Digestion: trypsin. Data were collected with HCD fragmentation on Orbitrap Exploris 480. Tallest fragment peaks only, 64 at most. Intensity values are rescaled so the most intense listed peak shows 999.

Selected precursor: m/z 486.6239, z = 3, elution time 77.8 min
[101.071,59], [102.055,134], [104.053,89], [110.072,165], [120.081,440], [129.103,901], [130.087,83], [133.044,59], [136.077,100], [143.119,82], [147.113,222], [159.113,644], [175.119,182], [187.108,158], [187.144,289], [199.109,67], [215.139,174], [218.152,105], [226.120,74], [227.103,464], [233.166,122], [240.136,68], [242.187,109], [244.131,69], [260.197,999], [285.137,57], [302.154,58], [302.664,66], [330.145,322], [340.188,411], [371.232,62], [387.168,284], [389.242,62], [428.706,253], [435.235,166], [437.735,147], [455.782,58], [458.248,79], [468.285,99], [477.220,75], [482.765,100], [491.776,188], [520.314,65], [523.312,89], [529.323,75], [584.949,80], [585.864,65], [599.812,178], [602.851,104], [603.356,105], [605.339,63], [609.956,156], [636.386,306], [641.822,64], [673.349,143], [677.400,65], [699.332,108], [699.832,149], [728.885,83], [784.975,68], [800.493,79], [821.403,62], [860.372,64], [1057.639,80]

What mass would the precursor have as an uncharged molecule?
Computed: 1456.850 Da. Method: (m/z − 1.00728) × 3.

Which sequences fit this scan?
SVTLEKLEQLVAK (secure)

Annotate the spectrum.
immonium Q at 101.071, immonium E at 102.055, y1-H2O at 129.103, y1-NH3 at 130.087, y1 at 147.113, y3²⁺ at 159.113, b2 at 187.108, y2 at 218.152, y8-H2O²⁺ at 455.782, y9-H2O²⁺ at 520.314, y9²⁺ at 529.323, y10²⁺ at 585.864, y11²⁺ at 636.386, y12-NH3²⁺ at 677.400, y7 at 800.493, y9 at 1057.639

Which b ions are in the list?
b2.

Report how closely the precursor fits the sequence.
Computed m/z 486.6240, giving -0.2 ppm error.